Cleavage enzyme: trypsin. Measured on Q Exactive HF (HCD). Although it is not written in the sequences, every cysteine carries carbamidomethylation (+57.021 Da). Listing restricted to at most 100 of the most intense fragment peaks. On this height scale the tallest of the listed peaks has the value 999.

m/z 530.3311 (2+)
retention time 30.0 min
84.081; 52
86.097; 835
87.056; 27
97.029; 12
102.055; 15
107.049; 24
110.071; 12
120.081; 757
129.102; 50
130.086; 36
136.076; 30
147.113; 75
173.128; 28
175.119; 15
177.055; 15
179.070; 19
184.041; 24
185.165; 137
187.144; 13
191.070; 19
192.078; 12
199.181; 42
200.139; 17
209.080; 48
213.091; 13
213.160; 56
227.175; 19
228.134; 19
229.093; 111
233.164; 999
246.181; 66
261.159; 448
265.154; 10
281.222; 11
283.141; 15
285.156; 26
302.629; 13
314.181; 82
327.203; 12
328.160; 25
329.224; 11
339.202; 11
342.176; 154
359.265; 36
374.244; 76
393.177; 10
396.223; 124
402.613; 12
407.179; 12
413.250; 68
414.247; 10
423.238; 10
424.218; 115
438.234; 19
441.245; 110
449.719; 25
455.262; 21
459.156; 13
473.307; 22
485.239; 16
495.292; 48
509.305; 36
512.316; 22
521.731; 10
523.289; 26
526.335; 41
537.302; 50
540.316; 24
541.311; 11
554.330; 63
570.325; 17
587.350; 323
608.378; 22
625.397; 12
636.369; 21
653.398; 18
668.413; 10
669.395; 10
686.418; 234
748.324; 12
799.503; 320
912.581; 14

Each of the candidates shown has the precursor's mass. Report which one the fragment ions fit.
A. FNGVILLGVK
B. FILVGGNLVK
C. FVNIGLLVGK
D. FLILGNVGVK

(B)

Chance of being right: 99%
Assigned peaks: y1 = 147.113; y2 = 246.181; y3 = 359.265; y7 = 686.418; y8 = 799.503; y9 = 912.581; b2 = 261.159; b3 = 374.244; b4 = 473.307; b6 = 587.350; y1-H2O = 129.102; y1-NH3 = 130.086; y6-NH3 = 570.325; y7-NH3 = 669.395; a2 = 233.164; internal LV-CO = 185.165; internal IL-CO = 199.181; internal NL-CO = 200.139; internal LV = 213.160; internal IL = 227.175; internal NL = 228.134; internal GGN = 229.093; internal GNL = 285.156; internal NLV = 327.203; internal VGGN = 328.160; internal GGNL = 342.176; imm(K-NH3) = 84.081; imm(L/I) = 86.097; imm(N) = 87.056; imm(F) = 120.081